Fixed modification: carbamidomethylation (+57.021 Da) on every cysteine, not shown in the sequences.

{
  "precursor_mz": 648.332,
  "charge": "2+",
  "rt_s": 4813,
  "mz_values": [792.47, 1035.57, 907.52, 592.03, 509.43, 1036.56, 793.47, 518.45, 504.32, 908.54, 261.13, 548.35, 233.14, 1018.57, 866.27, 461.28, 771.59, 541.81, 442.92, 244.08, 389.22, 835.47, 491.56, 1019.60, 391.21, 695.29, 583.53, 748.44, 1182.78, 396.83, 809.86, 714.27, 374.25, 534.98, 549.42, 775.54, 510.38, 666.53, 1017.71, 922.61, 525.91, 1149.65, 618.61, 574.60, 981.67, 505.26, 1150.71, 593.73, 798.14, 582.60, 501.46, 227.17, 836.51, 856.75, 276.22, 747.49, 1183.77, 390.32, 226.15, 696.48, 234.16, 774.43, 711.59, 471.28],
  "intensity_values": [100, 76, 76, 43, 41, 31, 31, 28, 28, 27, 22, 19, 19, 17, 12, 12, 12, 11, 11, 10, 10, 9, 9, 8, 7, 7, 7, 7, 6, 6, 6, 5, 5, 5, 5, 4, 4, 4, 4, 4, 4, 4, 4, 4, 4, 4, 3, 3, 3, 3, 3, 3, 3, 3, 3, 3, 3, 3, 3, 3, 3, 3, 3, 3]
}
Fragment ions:
y3 +LNK: 374.25
y4 +S: 461.28
y5 +S: 548.35
y7 +PF: 792.47
y7^2+: 396.83
y8 +D: 907.52
y9 +Q: 1035.57
y9^2+: 518.45
y10^2+ +F: 592.03
b3 +IFQ: 389.22
b4 +D: 504.32
b6 +PF: 748.44
b7 +S: 835.47
b8 +S: 922.61
b10 +LN: 1149.65
y7-H2O: 774.43
y9-H2O^2+: 509.43
a2: 233.14
y2-NH3 or b2-NH3: 244.08
y2 or b2: 261.13
b9-NH3 or y9-NH3: 1018.57
b3 isotope: 390.32
b4 isotope: 505.26
y5 isotope: 549.42
y7 isotope: 793.47
b7 isotope: 836.51
y8 isotope: 908.54
y9 isotope: 1036.56
b10 isotope: 1150.71
Likeliest peptide: IFQDPFSSLNK (0.99)
Molecular formula: C60H90N14O18; Calculated monoisotopic mass: 1294.6558 Da; Bonds covered: 8 of 10; Specificity: one end was not made by the enzyme

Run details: The study's record names Mesomycoplasma hyopneumoniae 232 and Mycoplasma feriruminatoris. The proteins were cleaved with trypsin. Fragment spectra were generated by CID and measured on LTQ Orbitrap Velos. Low-resolution MS/MS; allow 0.5 m/z on fragment masses.